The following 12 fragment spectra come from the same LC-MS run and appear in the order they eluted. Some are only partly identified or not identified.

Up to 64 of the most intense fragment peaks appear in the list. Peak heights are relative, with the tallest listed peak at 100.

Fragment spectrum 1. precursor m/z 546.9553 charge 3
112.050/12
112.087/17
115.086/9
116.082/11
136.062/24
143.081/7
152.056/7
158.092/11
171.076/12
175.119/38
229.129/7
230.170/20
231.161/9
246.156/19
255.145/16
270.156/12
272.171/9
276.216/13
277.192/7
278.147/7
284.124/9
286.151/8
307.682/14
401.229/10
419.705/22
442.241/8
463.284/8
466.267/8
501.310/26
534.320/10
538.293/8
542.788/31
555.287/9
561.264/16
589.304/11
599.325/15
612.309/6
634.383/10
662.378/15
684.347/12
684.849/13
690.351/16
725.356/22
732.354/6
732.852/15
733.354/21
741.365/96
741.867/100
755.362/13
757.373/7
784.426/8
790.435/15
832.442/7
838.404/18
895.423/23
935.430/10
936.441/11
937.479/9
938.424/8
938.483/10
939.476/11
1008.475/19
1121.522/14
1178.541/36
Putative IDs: {"[+304.2071]-RGP[+15.9949]P[+15.9949]GP[+15.9949]P[+15.9949]GP[+15.9949]P[+15.9949]GPR": 0.75, "anything else": 0.25}
Measured neutral mass: 1637.844 Da
Fragment assignments:
immonium R-NH3: 112.087
y1-NH3: 158.092
y1: 175.119
b1(2+): 231.161
y2-NH3: 255.145
y2: 272.171
y5(2+): 278.147
int GP[+15.9949]P[+15.9949]: 284.124
b3-NH3(2+): 307.682
b5(2+): 401.229
y8(2+): 419.705
y4: 442.241
b2-NH3: 501.310
b8(2+): 542.788
y5: 555.287
y11(2+): 561.264
y6: 612.309
b11(2+): 684.347
b11(2+) isotope: 684.849
y7: 725.356
b5-NH3: 784.426
y8: 838.404
y9: 895.423
y10: 1008.475
y11: 1121.522
y12: 1178.541

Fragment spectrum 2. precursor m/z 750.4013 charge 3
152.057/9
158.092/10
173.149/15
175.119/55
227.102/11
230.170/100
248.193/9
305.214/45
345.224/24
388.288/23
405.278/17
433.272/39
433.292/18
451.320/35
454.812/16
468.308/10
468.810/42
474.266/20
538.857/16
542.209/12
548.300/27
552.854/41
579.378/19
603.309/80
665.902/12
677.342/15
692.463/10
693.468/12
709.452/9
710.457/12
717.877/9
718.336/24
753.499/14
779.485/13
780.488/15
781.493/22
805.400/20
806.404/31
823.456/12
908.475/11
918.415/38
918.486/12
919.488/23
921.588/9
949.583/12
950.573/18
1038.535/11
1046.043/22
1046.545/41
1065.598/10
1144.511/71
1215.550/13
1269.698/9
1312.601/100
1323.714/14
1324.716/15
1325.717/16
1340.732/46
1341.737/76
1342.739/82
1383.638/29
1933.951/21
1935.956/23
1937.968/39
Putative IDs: {"[+304.2071]-QK[+304.2071]APAPEAEDEEVAR with an M+1 precursor": 0.90}
Molecular formula: C84[13C]14H160N22[15N]4O33 | Matched intensity: 42% | Measured neutral mass: 2248.182 Da (M+1 peak)
Fragment assignments:
y1-NH3: 158.092
y1: 175.119
whole tag: 305.214
y3: 345.224
a1: 405.278
b1: 433.272
b2(2+): 433.292
b3(2+): 468.810
y4: 474.266
int PEAED: 542.209
b5(2+): 552.854
y5: 603.309
b7(2+): 665.902
y6: 718.336
b10(2+): 823.456
y14(2+): 908.475
y8: 918.415
y10: 1144.511
y11: 1215.550
y12: 1312.601
y13: 1383.638

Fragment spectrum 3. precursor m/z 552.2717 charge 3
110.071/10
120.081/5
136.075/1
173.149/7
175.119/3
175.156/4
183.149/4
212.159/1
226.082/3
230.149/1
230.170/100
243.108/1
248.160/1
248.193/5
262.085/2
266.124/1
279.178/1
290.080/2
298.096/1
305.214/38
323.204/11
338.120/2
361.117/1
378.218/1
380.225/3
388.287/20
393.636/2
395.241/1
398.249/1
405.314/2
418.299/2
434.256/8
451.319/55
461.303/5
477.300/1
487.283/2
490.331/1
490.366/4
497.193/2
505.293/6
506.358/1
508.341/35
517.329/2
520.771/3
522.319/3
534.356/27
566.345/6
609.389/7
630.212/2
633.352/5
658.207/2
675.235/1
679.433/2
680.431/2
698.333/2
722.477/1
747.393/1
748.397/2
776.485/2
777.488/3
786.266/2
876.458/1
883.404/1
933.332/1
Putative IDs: {"C[+57.0215]EAC[+57.0215]HQFITGK[+304.2071]": 0.99}
Molecular formula: C64[13C]7H112N18[15N]2O21S2 | Matched intensity: 39% | Measured neutral mass: 1653.793 Da
Fragment assignments:
immonium H: 110.071
immonium F: 120.081
a2: 262.085
b2: 290.080
whole tag: 305.214
b3: 361.117
b6(2+): 393.636
y1: 451.319
y2-H2O: 490.331
int AC[+57.0215]HQ: 497.193
y2: 508.341
y3: 609.389
a5: 630.212
b5: 658.207
y4: 722.477
b6: 786.266
b7: 933.332

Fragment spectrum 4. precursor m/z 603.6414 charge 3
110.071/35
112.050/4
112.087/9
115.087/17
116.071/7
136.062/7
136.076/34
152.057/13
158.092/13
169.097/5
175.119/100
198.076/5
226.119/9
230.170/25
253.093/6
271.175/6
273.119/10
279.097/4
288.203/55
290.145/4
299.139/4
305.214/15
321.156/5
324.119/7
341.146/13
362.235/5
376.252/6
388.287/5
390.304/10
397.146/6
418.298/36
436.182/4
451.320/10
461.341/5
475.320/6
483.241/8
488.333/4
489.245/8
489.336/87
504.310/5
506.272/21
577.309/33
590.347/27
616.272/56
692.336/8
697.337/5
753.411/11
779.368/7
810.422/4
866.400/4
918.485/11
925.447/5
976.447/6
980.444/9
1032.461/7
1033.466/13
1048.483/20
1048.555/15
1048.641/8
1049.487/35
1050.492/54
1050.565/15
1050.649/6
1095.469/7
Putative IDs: {"[+304.2071]-LAPQN[+0.9840]GGSSDAPAYR": 0.90}
Molecular formula: C71[13C]7H122N20[15N]2O27 | Matched intensity: 42% | Measured neutral mass: 1807.902 Da
Fragment assignments:
immonium R-NH3: 112.087
immonium Y: 136.076
y1-NH3: 158.092
y1: 175.119
whole tag: 305.214
y2-NH3: 321.156
int PQN[+0.9840]: 341.146
a1: 390.304
b1: 418.298
a2: 461.341
y4-NH3: 489.245
b2: 489.336
y4: 506.272
y5: 577.309
y6: 692.336
y7: 779.368
y8: 866.400
y10: 980.444
y11: 1095.469

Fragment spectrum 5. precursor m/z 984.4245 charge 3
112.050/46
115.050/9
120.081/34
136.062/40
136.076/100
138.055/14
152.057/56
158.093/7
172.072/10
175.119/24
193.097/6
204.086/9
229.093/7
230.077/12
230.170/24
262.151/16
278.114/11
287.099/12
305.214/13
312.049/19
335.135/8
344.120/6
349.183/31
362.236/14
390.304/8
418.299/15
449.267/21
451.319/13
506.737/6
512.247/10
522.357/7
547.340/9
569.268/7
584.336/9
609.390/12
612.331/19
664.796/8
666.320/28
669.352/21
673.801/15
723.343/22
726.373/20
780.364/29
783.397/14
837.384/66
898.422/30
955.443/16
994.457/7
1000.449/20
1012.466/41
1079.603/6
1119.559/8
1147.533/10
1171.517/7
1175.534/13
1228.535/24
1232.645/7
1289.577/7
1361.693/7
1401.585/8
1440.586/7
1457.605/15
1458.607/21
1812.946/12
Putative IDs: {"[+304.2071]-GSYGGGDGGYNGFGGDGGNYGGGPGYSSR with an M+1 precursor": 0.99}
Molecular formula: C119[13C]7H173N35[15N]2O46 | Matched intensity: 69% | Measured neutral mass: 2950.252 Da (M+1 peak)
Fragment assignments:
int GG: 115.050
immonium F: 120.081
immonium Y: 136.076
y1-NH3: 158.093
int NG: 172.072
y1: 175.119
int GGN: 229.093
int GGD: 230.077
y2: 262.151
int YN: 278.114
int GGGD: 287.099
whole tag: 305.214
int GYN: 335.135
int DGGN: 344.120
y3: 349.183
b1: 362.236
b2: 449.267
y4: 512.247
y5: 569.268
a3: 584.336
b3: 612.331
y6: 666.320
b4: 669.352
y7: 723.343
b5: 726.373
y8: 780.364
b6: 783.397
y9: 837.384
b7: 898.422
b8: 955.443
b9-H2O: 994.457
y10: 1000.449
b9: 1012.466
a10: 1147.533
y12: 1171.517
b10: 1175.534
y13: 1228.535
b11: 1289.577
y16-NH3: 1440.586
y16: 1457.605
y16 isotope: 1458.607

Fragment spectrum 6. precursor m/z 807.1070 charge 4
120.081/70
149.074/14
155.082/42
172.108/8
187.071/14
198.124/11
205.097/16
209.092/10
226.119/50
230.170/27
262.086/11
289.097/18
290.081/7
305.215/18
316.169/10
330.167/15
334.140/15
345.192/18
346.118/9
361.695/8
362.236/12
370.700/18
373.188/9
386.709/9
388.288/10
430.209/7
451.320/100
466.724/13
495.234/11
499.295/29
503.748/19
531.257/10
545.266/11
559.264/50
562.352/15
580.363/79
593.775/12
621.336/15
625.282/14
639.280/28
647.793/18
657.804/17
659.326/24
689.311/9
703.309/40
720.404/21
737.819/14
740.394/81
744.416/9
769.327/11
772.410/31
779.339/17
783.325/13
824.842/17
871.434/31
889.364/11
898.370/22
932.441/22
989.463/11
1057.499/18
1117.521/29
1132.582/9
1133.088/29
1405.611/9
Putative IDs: {"[+304.2071]-GHC[+57.0215]LC[+57.0215]GQC[+57.0215]QC[+57.0215]TEPGAFGEMC[+57.0215]EK[+304.2071] with an M+1 precursor": 0.99}
Molecular formula: C118[13C]14H208N34[15N]4O43S6 | Matched intensity: 76% | Measured neutral mass: 3224.399 Da (M+1 peak)
Fragment assignments:
immonium F: 120.081
int PG: 155.082
int GE: 187.071
int FG: 205.097
int PGA: 226.119
int C[+57.0215]T: 262.086
int QC[+57.0215]: 289.097
int C[+57.0215]E: 290.081
whole tag: 305.215
b3(2+): 330.167
int FGE: 334.140
int C[+57.0215]GQ: 346.118
y3-H2O(2+): 361.695
b1: 362.236
y3(2+): 370.700
int PGAF: 373.188
b4(2+): 386.709
int PGAFG: 430.209
y1: 451.320
b5(2+): 466.724
b6(2+): 495.234
b2: 499.295
b7(2+): 559.264
y2-H2O: 562.352
y2: 580.363
b8(2+): 639.280
b3: 659.326
b9(2+): 703.309
y3: 740.394
a4: 744.416
b4: 772.410
b10(2+): 783.325
b11-H2O(2+): 824.842
y4: 871.434
b12-H2O(2+): 889.364
b12(2+): 898.370
b5: 932.441
b6: 989.463
y6: 1057.499
b7: 1117.521
b9: 1405.611

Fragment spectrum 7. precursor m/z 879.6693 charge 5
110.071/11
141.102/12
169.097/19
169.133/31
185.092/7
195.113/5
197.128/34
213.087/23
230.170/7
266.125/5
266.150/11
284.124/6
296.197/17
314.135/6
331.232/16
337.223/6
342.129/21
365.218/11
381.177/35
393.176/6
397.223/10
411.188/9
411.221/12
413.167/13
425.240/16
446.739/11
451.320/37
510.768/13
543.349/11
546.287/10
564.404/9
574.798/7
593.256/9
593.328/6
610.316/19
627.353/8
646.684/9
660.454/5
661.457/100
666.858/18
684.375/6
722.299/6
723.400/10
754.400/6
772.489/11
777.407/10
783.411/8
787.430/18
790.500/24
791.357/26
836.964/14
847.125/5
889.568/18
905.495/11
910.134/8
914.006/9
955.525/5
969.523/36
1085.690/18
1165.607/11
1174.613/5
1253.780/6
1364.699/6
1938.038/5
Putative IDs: {"[+304.2071]-NAHGHAQAGALLQVHQPPESPPADPDEAPAPVVEPLK[+304.2071] with an M+1 precursor": 0.99}
Molecular formula: C183[13C]14H308N50[15N]4O59 | Matched intensity: 89% | Measured neutral mass: 4393.310 Da (M+1 peak)
Fragment assignments:
immonium H: 110.071
int PA-CO: 141.102
int PA: 169.097
int PV-CO: 169.133
int SP: 185.092
int PP: 195.113
int PV: 197.128
int DP: 213.087
int HQ: 266.125
int PPA: 266.150
int PAD: 284.124
int PVV: 296.197
int PES: 314.135
y3(2+): 331.232
int PDE: 342.129
int PAPV: 365.218
int PPAD: 381.177
int PPES: 411.188
b5(2+): 411.221
int PDEA: 413.167
int PVVE: 425.240
b6(2+): 446.739
y1: 451.320
b7(2+): 510.768
y7(2+): 543.349
b8(2+): 546.287
y2: 564.404
b9(2+): 574.798
int PPADPD: 593.256
int PAPVVE: 593.328
b10(2+): 610.316
b3: 627.353
b16(3+): 646.684
y3: 661.457
b11(2+): 666.858
b4: 684.375
b12(2+): 723.400
b19(3+): 754.400
y4-H2O: 772.489
b20(3+): 783.411
b13(2+): 787.430
y4: 790.500
b14(2+): 836.964
y5: 889.568
b15(2+): 905.495
b24(3+): 910.134
b16(2+): 969.523
y7: 1085.690
b20-H2O(2+): 1165.607
b20(2+): 1174.613
y9: 1253.780
b24(2+): 1364.699
b16: 1938.038

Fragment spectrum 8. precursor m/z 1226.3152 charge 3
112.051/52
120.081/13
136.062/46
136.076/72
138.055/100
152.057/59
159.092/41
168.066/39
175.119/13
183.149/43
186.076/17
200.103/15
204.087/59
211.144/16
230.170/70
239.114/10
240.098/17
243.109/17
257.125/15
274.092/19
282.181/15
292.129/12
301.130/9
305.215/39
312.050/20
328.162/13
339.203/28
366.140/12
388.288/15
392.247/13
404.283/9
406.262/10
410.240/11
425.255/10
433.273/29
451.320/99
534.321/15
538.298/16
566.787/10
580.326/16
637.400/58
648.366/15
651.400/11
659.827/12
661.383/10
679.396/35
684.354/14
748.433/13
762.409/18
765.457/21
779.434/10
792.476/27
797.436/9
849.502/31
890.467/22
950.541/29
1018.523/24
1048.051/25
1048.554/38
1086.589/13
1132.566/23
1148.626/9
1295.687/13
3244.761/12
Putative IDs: {"[+304.2071]-TSSVLGMSVESAPAVEEEK[+304.2071]GEELEQK[+304.2071] with an M+1 precursor": 0.65, "[+304.2071]-TSSVLGMSVESAPAVEEEK[+304.2071]GEELEQ[+0.9840]K[+304.2071]": 0.20}
Measured neutral mass: 3675.924 Da (M+1 peak)
Fragment assignments, taking the likeliest candidate:
whole tag: 305.215
b1: 406.262
y1: 451.320
b3: 580.326
a4: 651.400
b4-H2O: 661.383
b4: 679.396
b5: 792.476
b6: 849.502
y5: 950.541
b9-H2O: 1148.626
b10: 1295.687

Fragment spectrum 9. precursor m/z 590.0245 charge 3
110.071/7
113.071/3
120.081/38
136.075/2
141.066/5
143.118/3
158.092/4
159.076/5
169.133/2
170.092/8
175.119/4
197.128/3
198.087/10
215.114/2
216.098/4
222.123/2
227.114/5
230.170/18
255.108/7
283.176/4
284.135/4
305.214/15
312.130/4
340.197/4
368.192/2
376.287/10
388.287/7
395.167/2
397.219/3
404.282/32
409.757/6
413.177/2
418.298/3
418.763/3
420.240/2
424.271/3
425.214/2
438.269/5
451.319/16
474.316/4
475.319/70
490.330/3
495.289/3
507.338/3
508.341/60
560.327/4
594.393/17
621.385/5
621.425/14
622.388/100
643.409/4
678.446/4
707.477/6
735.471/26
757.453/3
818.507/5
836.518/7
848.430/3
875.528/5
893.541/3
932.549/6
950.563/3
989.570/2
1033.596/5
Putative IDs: {"[+304.2071]-VAFIT[-18.0106]GGGTGLGK[+304.2071]": 0.80, "[+304.2071]-VAFITGGGT[-18.0106]GLGK[+304.2071]": 0.05, "anything else": 0.15}
Measured neutral mass: 1767.052 Da
Fragment assignments, taking the likeliest candidate:
int T[-18.0106]G-CO: 113.071
immonium F: 120.081
int T[-18.0106]G: 141.066
int GT: 159.076
int IT[-18.0106]-CO: 169.133
int IT[-18.0106]: 197.128
int T[-18.0106]GG: 198.087
int GGT: 216.098
int T[-18.0106]GGG: 255.108
whole tag: 305.214
a1: 376.287
b1: 404.282
y6-H2O(2+): 409.757
y6(2+): 418.763
y7-H2O(2+): 438.269
y1: 451.319
b2: 475.319
y2-H2O: 490.330
y2: 508.341
a3: 594.393
y3: 621.425
b3: 622.388
y4: 678.446
a4: 707.477
b4: 735.471
b5: 818.507
y6: 836.518
b6: 875.528
y7: 893.541
b7: 932.549
y8: 950.563
b8: 989.570
y9: 1033.596

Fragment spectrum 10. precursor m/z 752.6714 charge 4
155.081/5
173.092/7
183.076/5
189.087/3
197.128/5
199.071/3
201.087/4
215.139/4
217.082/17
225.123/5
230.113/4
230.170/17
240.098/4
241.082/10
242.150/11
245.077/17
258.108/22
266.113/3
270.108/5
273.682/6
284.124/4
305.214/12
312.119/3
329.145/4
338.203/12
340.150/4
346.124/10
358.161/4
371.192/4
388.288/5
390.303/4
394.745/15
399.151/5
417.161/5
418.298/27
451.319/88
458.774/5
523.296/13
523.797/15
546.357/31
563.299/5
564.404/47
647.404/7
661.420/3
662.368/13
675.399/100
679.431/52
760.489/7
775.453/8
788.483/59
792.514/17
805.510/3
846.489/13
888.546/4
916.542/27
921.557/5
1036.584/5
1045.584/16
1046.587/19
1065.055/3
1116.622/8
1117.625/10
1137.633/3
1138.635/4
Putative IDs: {"[+304.2071]-EEVLALQAEVAQREEELNSLK[+304.2071] with an M+1 precursor": 0.90}
Molecular formula: C118[13C]14H222N30[15N]4O44 | Matched intensity: 23% | Measured neutral mass: 3006.656 Da (M+1 peak)
Fragment assignments:
whole tag: 305.214
int QAE: 329.145
int AEVA: 371.192
y1: 451.319
b2: 563.299
y2: 564.404
b3: 662.368
b4: 775.453
b5: 846.489
b16(2+): 1065.055

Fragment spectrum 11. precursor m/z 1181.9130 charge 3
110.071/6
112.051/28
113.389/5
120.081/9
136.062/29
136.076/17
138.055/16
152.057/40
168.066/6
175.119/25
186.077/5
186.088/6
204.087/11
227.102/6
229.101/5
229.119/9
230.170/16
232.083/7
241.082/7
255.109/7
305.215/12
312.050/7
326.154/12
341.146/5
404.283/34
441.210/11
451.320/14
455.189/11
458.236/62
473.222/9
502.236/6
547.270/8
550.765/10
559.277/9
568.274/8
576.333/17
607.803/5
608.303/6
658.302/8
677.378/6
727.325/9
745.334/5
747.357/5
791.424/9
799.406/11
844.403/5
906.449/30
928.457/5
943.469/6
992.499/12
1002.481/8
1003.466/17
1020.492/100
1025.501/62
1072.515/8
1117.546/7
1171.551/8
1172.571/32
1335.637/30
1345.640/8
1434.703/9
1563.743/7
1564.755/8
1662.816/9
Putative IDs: {"[+304.2071]-VGDTNDNPPM[+15.9949]FGQSVVEVYFPENNIPGER with an M+2 precursor": 0.85, "anything else": 0.15}
Molecular formula: C149[13C]7H234N38[15N]2O52S | Matched intensity: 64% | Measured neutral mass: 3542.717 Da (M+2 peak)
Fragment assignments:
immonium F: 120.081
immonium Y: 136.076
y1: 175.119
int GQ: 186.088
int PE: 227.102
int VE: 229.119
whole tag: 305.215
int PEN: 341.146
b1: 404.283
y4-NH3: 441.210
int PENN: 455.189
y4: 458.236
int PENNI: 568.274
b3: 576.333
b4: 677.378
b5: 791.424
y7: 799.406
b6: 906.449
y8: 928.457
a7: 992.499
b7-H2O: 1002.481
b7-NH3: 1003.466
b7: 1020.492
y9: 1025.501
b8: 1117.546
y10: 1172.571
y11: 1335.637
y12: 1434.703
y13: 1563.743
y13 isotope: 1564.755
y14: 1662.816

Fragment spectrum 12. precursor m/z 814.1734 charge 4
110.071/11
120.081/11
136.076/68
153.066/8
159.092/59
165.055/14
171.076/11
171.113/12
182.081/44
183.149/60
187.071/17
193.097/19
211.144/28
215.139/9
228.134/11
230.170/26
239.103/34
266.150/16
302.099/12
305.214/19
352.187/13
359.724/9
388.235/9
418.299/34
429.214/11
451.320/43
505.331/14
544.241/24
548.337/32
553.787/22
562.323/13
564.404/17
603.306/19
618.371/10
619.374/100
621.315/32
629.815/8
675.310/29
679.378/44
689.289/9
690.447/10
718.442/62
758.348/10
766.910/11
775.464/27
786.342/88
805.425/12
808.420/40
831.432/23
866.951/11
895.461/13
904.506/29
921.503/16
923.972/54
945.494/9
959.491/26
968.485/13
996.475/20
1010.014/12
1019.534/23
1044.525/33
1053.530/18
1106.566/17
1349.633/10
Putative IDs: {"[+304.2071]-ELEEISERLEEAGGATSVQIEMN[-17.0265]K[+304.2071]": 0.75, "anything else": 0.25}
Measured neutral mass: 3252.664 Da
Fragment assignments:
whole tag: 305.214
y1: 451.320
y2: 548.337
y3: 679.378
b10(2+): 766.910
b4: 805.425
y4: 808.420
b11(2+): 831.432
b12(2+): 866.951
b13(2+): 895.461
y5: 921.503
b14(2+): 923.972
b15(2+): 959.491
b16(2+): 1010.014
b17-H2O(2+): 1044.525
b17(2+): 1053.530

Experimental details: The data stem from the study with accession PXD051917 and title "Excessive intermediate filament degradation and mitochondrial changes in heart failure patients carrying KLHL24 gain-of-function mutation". The sample under study is from Homo sapiens. The study asks how a gain-of-function mutation in the ubiquitin ligase adaptor KLHL24 causes heart failure. It compares patient-derived induced pluripotent stem cell cardiomyocytes carrying the mutation with gene-repaired isogenic controls by TMT proteomics, and patient left ventricle tissue with control tissue by label-free proteomics. Cardiomyocytes were lysed in SDS, reduced, alkylated, digested with trypsin, labelled with TMTpro, pooled and split into 20 high-pH fractions. FFPE heart tissue was digested label-free. Both were run on nanoLC C18 with Orbitrap Exploris 480 DDA. Protein cleavage by trypsin. The mass spectrometer used was Orbitrap Exploris 480, with HCD as the fragmentation method.